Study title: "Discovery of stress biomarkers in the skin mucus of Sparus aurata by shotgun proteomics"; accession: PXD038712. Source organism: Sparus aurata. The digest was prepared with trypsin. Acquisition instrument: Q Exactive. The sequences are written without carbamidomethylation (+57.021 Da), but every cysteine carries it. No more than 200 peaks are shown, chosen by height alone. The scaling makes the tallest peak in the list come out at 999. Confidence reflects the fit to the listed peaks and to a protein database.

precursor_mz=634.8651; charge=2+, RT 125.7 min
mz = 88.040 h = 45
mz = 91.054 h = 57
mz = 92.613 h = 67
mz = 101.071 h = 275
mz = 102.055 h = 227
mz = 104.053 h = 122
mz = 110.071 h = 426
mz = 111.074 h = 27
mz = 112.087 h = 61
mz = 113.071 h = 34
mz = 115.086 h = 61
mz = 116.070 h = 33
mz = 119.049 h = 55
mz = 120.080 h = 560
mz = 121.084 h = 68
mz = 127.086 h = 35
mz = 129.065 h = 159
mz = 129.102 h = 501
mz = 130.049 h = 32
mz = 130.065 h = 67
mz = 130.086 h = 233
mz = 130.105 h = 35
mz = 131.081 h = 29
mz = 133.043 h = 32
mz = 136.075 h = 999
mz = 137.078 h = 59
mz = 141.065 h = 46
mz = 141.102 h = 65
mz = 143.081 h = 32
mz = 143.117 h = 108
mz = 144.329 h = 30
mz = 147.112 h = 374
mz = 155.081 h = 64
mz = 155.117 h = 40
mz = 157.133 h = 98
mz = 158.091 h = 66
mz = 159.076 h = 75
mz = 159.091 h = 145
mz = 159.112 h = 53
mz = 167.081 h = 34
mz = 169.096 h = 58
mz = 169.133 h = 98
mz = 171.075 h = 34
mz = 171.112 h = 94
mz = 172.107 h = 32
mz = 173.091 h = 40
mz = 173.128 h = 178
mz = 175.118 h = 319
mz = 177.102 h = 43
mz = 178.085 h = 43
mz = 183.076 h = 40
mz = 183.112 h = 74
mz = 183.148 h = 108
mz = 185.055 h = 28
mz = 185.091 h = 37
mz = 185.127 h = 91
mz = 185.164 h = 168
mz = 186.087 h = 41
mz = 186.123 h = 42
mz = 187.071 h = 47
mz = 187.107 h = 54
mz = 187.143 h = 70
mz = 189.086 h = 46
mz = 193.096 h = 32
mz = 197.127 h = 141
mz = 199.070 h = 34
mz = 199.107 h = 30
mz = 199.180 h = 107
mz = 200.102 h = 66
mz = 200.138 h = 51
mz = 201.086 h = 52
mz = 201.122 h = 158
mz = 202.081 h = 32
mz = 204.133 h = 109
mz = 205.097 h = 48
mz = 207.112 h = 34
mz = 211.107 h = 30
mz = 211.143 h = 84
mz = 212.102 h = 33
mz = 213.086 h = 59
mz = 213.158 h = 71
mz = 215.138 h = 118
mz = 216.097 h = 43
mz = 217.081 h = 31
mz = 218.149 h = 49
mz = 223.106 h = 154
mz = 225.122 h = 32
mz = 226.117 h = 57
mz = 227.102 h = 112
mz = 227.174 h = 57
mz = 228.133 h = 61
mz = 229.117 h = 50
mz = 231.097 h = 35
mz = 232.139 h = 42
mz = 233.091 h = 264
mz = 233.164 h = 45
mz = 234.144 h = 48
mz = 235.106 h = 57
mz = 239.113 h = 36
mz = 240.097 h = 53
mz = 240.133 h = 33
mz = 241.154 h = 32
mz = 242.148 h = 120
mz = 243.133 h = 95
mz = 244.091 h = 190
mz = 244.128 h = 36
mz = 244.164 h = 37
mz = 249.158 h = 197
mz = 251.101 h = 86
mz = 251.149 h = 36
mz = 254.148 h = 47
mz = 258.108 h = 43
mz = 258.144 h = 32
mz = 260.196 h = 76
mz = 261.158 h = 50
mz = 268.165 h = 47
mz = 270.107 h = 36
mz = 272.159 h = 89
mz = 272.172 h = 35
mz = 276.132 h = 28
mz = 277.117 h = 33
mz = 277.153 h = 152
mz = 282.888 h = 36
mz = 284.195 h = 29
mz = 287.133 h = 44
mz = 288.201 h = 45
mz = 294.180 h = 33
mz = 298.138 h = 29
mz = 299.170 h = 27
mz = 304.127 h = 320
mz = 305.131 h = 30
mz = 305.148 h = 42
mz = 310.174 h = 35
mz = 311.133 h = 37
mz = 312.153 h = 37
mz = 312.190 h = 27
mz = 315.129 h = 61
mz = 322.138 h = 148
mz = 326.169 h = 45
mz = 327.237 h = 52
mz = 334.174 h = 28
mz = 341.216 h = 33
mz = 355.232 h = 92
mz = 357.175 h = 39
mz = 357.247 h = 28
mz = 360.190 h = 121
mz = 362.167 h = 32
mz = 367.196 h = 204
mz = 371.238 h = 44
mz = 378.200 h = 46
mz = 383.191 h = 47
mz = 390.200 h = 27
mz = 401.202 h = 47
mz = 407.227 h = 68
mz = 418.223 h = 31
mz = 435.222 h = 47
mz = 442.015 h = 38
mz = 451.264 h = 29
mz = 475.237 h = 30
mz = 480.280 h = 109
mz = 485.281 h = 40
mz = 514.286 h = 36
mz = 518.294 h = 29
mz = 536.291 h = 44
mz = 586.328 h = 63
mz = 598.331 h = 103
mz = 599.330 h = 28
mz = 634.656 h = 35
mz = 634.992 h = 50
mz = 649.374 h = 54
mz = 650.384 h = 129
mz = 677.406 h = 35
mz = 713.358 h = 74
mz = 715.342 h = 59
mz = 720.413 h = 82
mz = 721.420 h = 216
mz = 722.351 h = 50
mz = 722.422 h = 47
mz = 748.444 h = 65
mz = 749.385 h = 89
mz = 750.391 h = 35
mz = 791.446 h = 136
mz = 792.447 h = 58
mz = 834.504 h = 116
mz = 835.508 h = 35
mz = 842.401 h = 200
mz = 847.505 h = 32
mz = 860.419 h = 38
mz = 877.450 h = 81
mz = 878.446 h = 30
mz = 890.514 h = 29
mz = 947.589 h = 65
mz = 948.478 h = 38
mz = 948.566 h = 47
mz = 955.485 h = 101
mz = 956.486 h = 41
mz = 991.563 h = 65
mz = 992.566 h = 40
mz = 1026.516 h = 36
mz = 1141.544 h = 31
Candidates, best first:
* YSALIAGIIYGK: very high
Mods: none
Intensity explained: 30%
Backbone bonds with an ion: 9 of 11
Species: Sparus aurata
Neutral mass: 1267.716 Da
Peak identities: 129.102 is y1-H2O; 130.086 is y1-NH3; 136.075 is immonium Y; 137.078 is immonium Y iso1; 147.112 is y1; 186.123 is y2-H2O; 187.107 is y2-NH3; 204.133 is y2; 223.106 is a2; 233.091 is b2-H2O; 242.148 is int(IAG); 251.101 is b2; 254.148 is int(SAL-H2O); 272.159 is int(SAL); 284.195 is int(GII); 304.127 is b3-H2O; 305.131 is b3-H2O iso1; 322.138 is b3; 334.174 is int(IYG); 355.232 is int(LIAG); 367.196 is y3; 407.227 is a4; 435.222 is b4; 480.280 is y4; 650.384 is y6; 721.420 is y7; 722.422 is y7 iso1; 834.504 is y8; 835.508 is y8 iso1; 947.589 is y9
Looks chimeric with: GADALEDFLYR, charge 2, m/z 635.31; its peaks: 129.065 is b2; 175.118 is y1; 244.091 is b3; 315.129 is b4; 451.264 is y3; 598.331 is y4; 713.358 is y5; 842.401 is y6; 955.485 is y7; 1026.516 is y8; 1141.544 is y9